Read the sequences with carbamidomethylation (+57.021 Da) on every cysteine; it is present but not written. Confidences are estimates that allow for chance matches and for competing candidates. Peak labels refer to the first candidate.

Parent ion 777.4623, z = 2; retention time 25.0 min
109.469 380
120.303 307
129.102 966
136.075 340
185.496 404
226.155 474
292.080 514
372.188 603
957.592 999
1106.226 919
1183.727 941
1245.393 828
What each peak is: {"y8": 957.59, "b3": 372.19}
Shortlist: {"KNEPKPLVFNIVR": "60%", "anything else": "40%"}

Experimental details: Proteolytic enzyme: trypsin.